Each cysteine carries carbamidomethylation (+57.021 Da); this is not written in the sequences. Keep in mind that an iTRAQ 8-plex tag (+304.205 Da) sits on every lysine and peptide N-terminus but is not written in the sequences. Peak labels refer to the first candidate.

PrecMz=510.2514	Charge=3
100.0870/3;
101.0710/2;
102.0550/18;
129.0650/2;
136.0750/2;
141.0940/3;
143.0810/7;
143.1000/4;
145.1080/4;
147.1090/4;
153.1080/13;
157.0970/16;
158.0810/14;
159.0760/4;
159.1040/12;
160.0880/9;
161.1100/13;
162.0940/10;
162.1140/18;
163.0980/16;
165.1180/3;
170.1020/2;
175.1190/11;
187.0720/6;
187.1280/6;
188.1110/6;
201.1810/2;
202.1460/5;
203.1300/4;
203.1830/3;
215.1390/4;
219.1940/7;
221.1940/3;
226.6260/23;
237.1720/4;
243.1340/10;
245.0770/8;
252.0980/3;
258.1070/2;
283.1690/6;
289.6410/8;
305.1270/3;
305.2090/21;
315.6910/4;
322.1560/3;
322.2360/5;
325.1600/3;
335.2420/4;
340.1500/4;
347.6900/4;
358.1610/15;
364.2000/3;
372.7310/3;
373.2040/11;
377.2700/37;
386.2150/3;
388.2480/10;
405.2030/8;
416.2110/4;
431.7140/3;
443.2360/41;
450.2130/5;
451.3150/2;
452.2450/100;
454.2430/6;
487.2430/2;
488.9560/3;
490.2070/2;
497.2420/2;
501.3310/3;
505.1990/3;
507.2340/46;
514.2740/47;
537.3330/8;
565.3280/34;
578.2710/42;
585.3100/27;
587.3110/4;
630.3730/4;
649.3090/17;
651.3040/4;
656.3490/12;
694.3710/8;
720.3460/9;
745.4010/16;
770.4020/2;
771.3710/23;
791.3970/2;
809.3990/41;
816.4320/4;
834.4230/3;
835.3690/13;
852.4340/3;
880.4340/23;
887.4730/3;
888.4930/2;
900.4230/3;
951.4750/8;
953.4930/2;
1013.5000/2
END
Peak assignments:
  175.12 y_1 +R
  322.16 y_2 +M[Oxidation]
  450.21 y_3 +Q
  507.23 y_4 +G
  578.27 y_5 +A
  289.64 y_5^2
  649.31 y_6 +A
  325.16 y_6^2
  720.35 y_7 +A
  835.37 y_8 +D
  452.25 b_1 +M[Oxidation]
  565.33 b_2 +L
  694.37 b_3 +E
  809.40 b_4 +D
  880.43 b_5 +A
  951.48 b_6 +A
  305.13 y_2-17
  386.22 y_3-64
  443.24 y_4-64
  490.21 y_4-17
  514.27 y_5-64
  585.31 y_6-64
  656.35 y_7-64
  771.37 y_8-64
  1013.50 y_10-64
  501.33 b_2-64
  630.37 b_3-64
  745.40 b_4-64
  791.40 b_4-18
  887.47 b_6-64
  537.33 a_2
  258.11 int DAA
  340.15 int LED-18
  358.16 int LED
  101.07 immonium Q
  102.06 immonium E
Likeliest peptide: M[Oxidation]LEDAAAGQM[Oxidation]R (confident)
Formula: C54[13C]7H105N18[15N]O22S2; Precursor mass error: -0.3 ppm; Backbone bonds with an ion: 10 of 10; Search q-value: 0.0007; Protein match: Acetyl-coa carboxylase (ACC1, B7G7S4); Taxon: Phaeodactylum tricornutum; Precursor neutral mass: 1527.732 Da

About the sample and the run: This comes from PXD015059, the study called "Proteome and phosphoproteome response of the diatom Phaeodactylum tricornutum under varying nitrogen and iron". The sample under study is from Phaeodactylum tricornutum. The sample: material: cells. The peptides result from digestion with trypsin. Data acquired on LTQ Orbitrap Velos.